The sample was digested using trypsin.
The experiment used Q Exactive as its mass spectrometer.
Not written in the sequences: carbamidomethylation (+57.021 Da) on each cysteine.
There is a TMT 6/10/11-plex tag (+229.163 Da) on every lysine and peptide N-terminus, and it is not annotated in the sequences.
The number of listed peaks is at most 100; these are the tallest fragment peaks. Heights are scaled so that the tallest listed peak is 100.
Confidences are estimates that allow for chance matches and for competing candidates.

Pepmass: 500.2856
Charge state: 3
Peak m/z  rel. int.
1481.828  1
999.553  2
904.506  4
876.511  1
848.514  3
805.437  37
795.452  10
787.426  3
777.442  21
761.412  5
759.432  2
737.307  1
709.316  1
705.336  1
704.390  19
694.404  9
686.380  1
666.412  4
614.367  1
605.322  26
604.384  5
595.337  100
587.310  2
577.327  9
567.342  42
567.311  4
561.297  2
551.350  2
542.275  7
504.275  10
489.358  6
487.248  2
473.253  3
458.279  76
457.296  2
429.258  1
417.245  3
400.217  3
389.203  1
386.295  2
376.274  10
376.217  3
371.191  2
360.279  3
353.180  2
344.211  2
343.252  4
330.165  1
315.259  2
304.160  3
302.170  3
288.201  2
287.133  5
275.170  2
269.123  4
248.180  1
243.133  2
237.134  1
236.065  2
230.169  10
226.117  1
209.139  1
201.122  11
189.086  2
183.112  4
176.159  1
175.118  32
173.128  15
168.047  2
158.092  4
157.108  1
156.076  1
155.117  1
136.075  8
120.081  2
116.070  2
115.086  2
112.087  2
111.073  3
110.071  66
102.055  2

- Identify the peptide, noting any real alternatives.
  LDHVTVTSLER
Match confidence: very high

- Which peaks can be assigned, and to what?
  immonium E: 102.055
immonium H: 110.071
immonium H+i: 111.073
immonium R-17: 112.087
y1-18: 157.108
y1-17: 158.092
int(VT-28): 173.128
y1: 175.118
int(VT-18): 183.112
int(TS): 189.086
int(VT): 201.122
int(HV-28): 209.139
whole tag: 230.169
int(HV): 237.134
int(LE): 243.133
y2-17: 287.133
int(TVT): 302.170
y2: 304.160
a1: 315.259
int(SLE): 330.165
b1: 343.252
int(TVTS): 389.203
y3-17: 400.217
y3: 417.245
b2: 458.279
y4-17: 487.248
y4: 504.275
a3: 567.342
b3-18: 577.327
y5-18: 587.310
b3: 595.337
y5: 605.322
a4: 666.412
y6-18: 686.380
b4: 694.404
y6: 704.390
b5-18: 777.442
y7-18: 787.426
b5: 795.452
y7: 805.437
b6-18: 876.511
y8: 904.506